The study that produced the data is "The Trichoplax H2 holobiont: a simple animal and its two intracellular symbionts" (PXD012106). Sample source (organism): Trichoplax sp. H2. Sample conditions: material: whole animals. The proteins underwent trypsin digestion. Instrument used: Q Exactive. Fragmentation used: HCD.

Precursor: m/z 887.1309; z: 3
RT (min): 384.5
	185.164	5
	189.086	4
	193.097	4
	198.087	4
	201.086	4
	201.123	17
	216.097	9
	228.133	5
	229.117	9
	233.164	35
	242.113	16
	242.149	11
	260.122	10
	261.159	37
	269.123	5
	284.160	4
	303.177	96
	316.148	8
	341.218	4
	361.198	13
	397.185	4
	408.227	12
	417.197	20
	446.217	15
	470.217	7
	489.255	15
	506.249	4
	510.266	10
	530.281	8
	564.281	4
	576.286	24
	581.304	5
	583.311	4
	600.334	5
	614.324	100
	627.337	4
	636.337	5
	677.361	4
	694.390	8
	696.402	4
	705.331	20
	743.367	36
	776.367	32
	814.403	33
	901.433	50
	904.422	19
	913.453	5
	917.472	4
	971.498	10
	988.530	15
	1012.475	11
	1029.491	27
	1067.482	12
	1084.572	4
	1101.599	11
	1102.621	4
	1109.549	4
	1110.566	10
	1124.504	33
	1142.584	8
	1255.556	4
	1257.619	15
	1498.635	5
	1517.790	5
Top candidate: FIFPANNLAITSIDIQSAEPVDQR
P(correct): 99%
Modified residues: none
Mass error: +2.1 ppm
Share of listed intensity explained: 63%
Bonds covered: 11 of 23
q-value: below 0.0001
Source protein: Major vault protein (TRIADDRAFT_64160, B3S4E2)
Protein positions: 620-643
Neutral mass: 2658.371 Da
Residues the ladder does not order: F1-I2, P4-A9, T11-D14, P20-D22, Q23-R24
Fragment assignments:
	185.164	5 "n/a"
	189.086	4 "n/a"
	193.097	4 "n/a"
	198.087	4 "int QS-H2O"
	201.086	4 "int AE"
	201.123	17 "int SI"
	216.097	9 "int QS"
	228.133	5 "int NL"
	229.117	9 "int ID"
	233.164	35 "a2"
	242.113	16 "n/a"
	242.149	11 "int IQ"
	260.122	10 "n/a"
	261.159	37 "b2"
	269.123	5 "n/a"
	284.160	4 "n/a"
	303.177	96 "y2"
	316.148	8 "int SID"
	341.218	4 "n/a"
	361.198	13 "n/a"
	397.185	4 "n/a"
	408.227	12 "b3"
	417.197	20 "int TSID"
	446.217	15 "n/a"
	470.217	7 "n/a"
	489.255	15 "n/a"
	506.249	4 "y9-H2O²⁺"
	510.266	10 "int PANNL"
	530.281	8 "n/a"
	564.281	4 "n/a"
	576.286	24 "n/a"
	581.304	5 "int PANNLA"
	583.311	4 "n/a"
	600.334	5 "n/a"
	614.324	100 "y5"
	627.337	4 "n/a"
	636.337	5 "n/a"
	677.361	4 "n/a"
	694.390	8 "n/a"
	696.402	4 "n/a"
	705.331	20 "n/a"
	743.367	36 "y6"
	776.367	32 "n/a"
	814.403	33 "y7"
	901.433	50 "y8"
	904.422	19 "n/a"
	913.453	5 "n/a"
	917.472	4 "n/a"
	971.498	10 "b9-NH3"
	988.530	15 "b9"
	1012.475	11 "y9-NH3"
	1029.491	27 "y9"
	1067.482	12 "n/a"
	1084.572	4 "b10-NH3"
	1101.599	11 "b10"
	1102.621	4 "n/a"
	1109.549	4 "n/a"
	1110.566	10 "n/a"
	1124.504	33 "n/a"
	1142.584	8 "y10"
	1255.556	4 "n/a"
	1257.619	15 "n/a"
	1498.635	5 "n/a"
	1517.790	5 "b14"
Looks chimeric with: TSAINLLANTYDQMGYQAESGAWR (3+), giving b2 = 189.09 | b3 = 260.12 | y2 = 361.20 | y4 = 489.26 | y5 = 576.29 | b6 = 600.33 | y6 = 705.33 | y7 = 776.37 | y8 = 904.42 | y9 = 1067.48 | y10 = 1124.50 | y11 = 1255.56 | y13 = 1498.64